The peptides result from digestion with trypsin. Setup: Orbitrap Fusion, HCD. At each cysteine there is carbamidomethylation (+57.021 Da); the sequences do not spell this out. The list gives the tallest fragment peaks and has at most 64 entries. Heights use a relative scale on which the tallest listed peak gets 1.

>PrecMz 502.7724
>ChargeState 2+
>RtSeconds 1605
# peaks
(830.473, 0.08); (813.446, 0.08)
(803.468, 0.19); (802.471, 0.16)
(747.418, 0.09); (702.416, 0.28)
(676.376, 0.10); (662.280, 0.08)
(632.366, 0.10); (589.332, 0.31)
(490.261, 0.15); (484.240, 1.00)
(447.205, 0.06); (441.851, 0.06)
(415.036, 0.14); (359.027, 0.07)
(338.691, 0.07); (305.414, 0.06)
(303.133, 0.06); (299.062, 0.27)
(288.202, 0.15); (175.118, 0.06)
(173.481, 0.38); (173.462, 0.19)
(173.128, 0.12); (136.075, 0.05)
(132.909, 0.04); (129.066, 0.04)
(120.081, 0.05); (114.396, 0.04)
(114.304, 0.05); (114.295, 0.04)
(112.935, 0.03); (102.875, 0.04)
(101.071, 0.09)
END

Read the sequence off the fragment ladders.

Given a precursor m/z of 502.7724 and a charge of 2+, the neutral mass equals 1003.530 Da.

We read the y series from the C-terminus, starting from water plus a proton (19.018):
y1 175.118: +156.100 = R
y2 288.202: +113.084 = L/I
y4 490.261: +202.059 = possibly A + M, or D + S (order not shown)
y5 589.332: +99.071 = V
y6 702.416: +113.084 = L/I
y7 830.473: +128.057 = Q
Subtracting the last y ion from MH+: 174.06 = possibly S + S

What the steps support is [174.06 Da]QLV[202.059 Da]LR; they leave the rest open. Mass does not tell L from I, so L stands for either.

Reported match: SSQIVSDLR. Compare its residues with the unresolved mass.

Gap 174.06 -> SS (174.064)
Gap 202.059 -> SD (202.059)
Peptide mass: 1003.530 Da (calculated).

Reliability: high
Fragment matches: 101.07 Q immonium, 175.12 y1, 288.20 y2, 303.13 b3, 490.26 y4, 589.33 y5, 702.42 y6, 813.45 y7-NH3, 830.47 y7